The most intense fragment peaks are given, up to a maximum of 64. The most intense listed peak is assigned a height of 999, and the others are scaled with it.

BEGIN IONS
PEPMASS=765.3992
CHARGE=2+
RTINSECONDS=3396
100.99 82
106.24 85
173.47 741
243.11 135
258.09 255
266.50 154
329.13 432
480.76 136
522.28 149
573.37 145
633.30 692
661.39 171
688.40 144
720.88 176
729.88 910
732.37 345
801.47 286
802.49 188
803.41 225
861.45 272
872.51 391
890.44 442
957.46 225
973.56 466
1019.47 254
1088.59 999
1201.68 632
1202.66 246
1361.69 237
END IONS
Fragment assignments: 258.09 = int PC(+57.02), 329.13 = b3, 573.37 = y5, 688.40 = y6, 720.88 = y13-H2O++, 729.88 = y13++, 801.47 = y7, 872.51 = y8, 973.56 = y9, 1088.59 = y10, 1201.68 = y11, 1361.69 = y12
Peptide: APC(+57.02)IDTALDLLAEK
ID confidence: 99%
Other possibilities: none
Formula: C66H112N16O23S | Monoisotopic mass: 1528.7807 Da | Backbone bonds with an ion: 9 of 13 | Protein match: Dihydrofolate reductase (dfr1, B6K009) | Protein positions: 333-346 | Measured neutral mass: 1528.784 Da

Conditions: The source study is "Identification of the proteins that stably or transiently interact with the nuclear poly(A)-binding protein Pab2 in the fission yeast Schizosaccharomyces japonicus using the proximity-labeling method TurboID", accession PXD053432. Species of origin: Schizosaccharomyces japonicus. Experimental condition: material: vegetative cells; genotype: Pab2-TurboID fusion; treatment: bait: Pab2-TurboID proximity labeling; extract: streptavidin enrichment of biotinylated proteins. Enzymatic digestion was performed using trypsin. Recorded with HCD fragmentation (instrument: Orbitrap Fusion).